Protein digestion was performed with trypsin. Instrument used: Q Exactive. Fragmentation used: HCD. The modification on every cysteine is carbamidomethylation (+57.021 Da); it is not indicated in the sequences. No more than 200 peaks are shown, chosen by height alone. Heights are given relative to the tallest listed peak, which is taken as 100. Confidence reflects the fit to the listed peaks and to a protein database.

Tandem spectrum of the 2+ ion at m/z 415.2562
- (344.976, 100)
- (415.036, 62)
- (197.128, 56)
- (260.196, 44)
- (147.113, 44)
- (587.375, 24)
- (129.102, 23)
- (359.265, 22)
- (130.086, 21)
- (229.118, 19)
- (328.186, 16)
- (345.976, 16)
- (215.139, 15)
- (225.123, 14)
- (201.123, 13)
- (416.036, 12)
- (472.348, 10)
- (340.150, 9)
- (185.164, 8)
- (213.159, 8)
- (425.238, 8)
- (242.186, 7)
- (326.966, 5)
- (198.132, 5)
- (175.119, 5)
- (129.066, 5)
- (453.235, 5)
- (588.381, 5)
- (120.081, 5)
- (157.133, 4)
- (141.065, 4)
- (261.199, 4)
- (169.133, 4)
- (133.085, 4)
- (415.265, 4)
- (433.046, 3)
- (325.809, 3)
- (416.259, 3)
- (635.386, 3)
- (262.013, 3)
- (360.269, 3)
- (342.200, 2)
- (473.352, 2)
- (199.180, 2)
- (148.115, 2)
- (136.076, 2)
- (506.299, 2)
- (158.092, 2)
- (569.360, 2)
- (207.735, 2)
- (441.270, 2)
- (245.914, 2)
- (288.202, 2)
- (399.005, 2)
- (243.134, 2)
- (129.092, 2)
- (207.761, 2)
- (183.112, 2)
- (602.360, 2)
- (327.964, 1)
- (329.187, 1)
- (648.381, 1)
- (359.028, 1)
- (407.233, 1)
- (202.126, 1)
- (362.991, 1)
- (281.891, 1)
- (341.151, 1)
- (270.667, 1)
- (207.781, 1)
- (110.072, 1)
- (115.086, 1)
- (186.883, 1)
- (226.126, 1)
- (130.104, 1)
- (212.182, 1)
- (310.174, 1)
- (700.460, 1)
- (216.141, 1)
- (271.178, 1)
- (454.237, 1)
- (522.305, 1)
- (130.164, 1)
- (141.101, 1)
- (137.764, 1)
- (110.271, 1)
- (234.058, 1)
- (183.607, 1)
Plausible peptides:
* ELDLVLK | 99%
Calculated monoisotopic mass: 828.4957 Da; Matched intensity: 41%; Backbone bonds with an ion: 6 of 6; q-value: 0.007; Order not shown by the fragments: none
Assigned peaks: 129.102 [y(1)-H2O], 130.086 [y(1)-NH3], 130.104 [y(1)-H2O+i], 147.113 [y(1)], 148.115 [y(1)+i], 215.139 [a(2)], 216.141 [a(2)+i], 225.123 [b(2)-H2O], 226.126 [b(2)-H2O+i], 242.186 [y(2)-H2O], 243.134 [b(2)], 260.196 [y(2)], 261.199 [y(2)+i], 328.186 [DLV internal], 329.187 [DLV internal+i], 340.150 [b(3)-H2O], 341.151 [b(3)-H2O+i], 342.200 [LDL internal], 359.265 [y(3)], 360.269 [y(3)+i], 441.270 [LDLV internal], 453.235 [b(4)-H2O], 454.237 [b(4)-H2O+i], 472.348 [y(4)], 473.352 [y(4)+i], 569.360 [y(5)-H2O], 587.375 [y(5)], 588.381 [y(5)+i], 700.460 [y(6)]